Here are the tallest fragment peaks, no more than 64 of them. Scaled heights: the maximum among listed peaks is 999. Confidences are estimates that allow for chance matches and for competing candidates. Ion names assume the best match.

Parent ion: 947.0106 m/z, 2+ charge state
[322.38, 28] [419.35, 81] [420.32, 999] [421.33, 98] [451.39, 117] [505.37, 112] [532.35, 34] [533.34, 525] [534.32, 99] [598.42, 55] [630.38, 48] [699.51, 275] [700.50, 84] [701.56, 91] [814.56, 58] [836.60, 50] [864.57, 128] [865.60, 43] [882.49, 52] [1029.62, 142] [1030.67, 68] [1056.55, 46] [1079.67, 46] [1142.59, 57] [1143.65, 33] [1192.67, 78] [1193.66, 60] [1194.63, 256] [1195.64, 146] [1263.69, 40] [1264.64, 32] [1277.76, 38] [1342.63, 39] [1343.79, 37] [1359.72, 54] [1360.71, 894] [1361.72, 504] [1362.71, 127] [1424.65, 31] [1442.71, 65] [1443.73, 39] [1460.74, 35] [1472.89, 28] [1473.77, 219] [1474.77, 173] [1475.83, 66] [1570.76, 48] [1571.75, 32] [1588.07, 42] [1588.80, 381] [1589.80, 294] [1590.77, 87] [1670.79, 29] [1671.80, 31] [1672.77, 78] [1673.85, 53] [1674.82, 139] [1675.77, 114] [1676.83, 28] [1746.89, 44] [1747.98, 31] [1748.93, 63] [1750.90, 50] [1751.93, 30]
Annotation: y1 +K[iTRAQ8plex] 451.39, y2 +F 598.42, y3 +T 699.51, y4 +D 814.56, y6 +SQ 1029.62, y7 +Y 1192.67, y8 +A 1263.69, y9 +P 1360.71, y10 +I 1473.77, b1 +[iTRAQ8plex]-D 420.32, b2 +I 533.34, b3 +P 630.38, b4 +A 701.56, b5 +Y 864.57, b7 +SQ 1079.67, b8 +D 1194.63, b10 +TF 1442.71, b9-H2O 1277.76, a2 505.37, a5 836.60, b1 13C 421.33, b2 13C 534.32, y3 13C 700.50, b5 13C 865.60, y6 13C 1030.67, y7 13C 1193.66, b8 13C 1195.64, y8 13C 1264.64, y9 13C 1361.72, b10 13C 1443.73, y10 13C 1474.77
Likeliest peptide: [iTRAQ8plex]-DIPAYSQDTFK[iTRAQ8plex]
Probability: 0.99
Modifications: an iTRAQ 8-plex tag on the N-terminus and an iTRAQ 8-plex tag on K11
Molecular formula: C72[13C]14H133N19[15N]2O26
Theoretical neutral mass: 1892.0141 Da
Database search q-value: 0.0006
Source protein: Dolichyl-diphosphooligosaccharide--protein glycosyltransferase subunit 1 (Rpn1, P07153)
Precursor neutral mass: 1892.007 Da

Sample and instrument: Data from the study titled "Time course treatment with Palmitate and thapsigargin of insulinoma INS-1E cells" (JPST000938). The biological source of the sample is Rattus rattus. The sample: material: INS-1E insulinoma cells; strain: INS-1E. The peptides result from digestion with trypsin. Acquisition: CID on LTQ Orbitrap Velos. Expect fragment mass errors of up to 0.5 m/z.